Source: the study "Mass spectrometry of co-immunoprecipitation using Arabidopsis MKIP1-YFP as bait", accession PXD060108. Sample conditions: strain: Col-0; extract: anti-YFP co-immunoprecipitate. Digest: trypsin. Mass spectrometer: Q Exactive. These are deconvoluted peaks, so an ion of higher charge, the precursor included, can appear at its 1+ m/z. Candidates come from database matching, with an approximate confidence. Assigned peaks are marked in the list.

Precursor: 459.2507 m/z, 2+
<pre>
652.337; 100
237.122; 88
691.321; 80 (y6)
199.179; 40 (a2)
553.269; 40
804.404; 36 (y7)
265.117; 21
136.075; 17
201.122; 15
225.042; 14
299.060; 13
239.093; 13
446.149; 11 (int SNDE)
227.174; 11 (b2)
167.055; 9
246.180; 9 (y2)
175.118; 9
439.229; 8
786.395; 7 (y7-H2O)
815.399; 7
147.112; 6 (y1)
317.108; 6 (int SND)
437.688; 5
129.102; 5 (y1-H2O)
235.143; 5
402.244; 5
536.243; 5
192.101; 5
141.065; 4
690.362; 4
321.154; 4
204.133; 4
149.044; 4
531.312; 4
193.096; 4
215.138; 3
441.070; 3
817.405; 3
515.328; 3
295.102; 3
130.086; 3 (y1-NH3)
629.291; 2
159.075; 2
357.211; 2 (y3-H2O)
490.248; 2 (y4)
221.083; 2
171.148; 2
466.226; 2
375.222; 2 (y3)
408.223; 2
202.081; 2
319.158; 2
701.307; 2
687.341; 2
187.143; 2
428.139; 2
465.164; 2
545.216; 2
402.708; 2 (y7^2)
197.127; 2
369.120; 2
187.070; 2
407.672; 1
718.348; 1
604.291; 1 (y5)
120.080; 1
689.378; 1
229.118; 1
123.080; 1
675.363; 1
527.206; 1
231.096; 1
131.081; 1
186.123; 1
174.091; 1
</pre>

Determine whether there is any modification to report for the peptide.
No modifications to list.

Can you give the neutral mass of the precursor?
The neutral mass is 916.487 Da, from (m/z − 1.00728) × 2.

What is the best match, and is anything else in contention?
ILSNDEVK
ID confidence: firm, 99%

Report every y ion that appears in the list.
y1, y2, y3, y4, y5, y6 and y7.

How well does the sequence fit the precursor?
Calculation gives m/z 459.2506, hence an error of +0.3 ppm.

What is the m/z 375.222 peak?
The m/z 375.222 peak is y3, meaning the last 3 residues (EVK), charge 1+.

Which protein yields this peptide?
Protein PLASTID TRANSCRIPTIONALLY ACTIVE 16, chloroplastic (PTAC16, Q9STF2), residues 140 to 147; the same sequence is also encoded elsewhere (other genes: 1).